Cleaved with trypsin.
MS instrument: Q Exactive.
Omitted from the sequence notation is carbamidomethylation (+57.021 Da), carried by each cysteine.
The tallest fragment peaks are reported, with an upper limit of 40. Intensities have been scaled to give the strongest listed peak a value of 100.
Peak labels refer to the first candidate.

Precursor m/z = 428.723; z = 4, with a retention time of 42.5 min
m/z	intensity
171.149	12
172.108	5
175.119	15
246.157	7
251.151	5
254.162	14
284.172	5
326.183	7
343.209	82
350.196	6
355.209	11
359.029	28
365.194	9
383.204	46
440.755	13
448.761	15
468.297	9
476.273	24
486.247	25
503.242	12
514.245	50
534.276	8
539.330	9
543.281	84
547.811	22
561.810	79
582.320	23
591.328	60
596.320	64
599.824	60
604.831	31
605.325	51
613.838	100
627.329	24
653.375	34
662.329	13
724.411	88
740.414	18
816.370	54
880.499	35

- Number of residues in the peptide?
  The peptide is 14 residues long.

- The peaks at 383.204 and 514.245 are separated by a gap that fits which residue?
  The gap amounts to 131.041; the matching residue is methionine (M) at residue mass 131.040.

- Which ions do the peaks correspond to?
  y1+ = 175.119, y2+ = 246.157, y3+ = 343.209, y3++ = 172.108, y4+ = 503.242, y7+ = 816.370, y9++ = 543.281, y10++ = 599.824, b2+ = 254.162, b3+ = 383.204, b4+ = 514.245, b5+ = 627.329, b6+ = 740.414, b7++ = 448.761, b9++ = 561.810, b10++ = 605.325, y3-NH3+ = 326.183, y9-H2O++ = 534.276, b3-H2O+ = 365.194, b10-H2O++ = 596.320, a3+ = 355.209, a4+ = 486.247

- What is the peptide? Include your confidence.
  {"RPEMLLRPESCPAR": "99%"}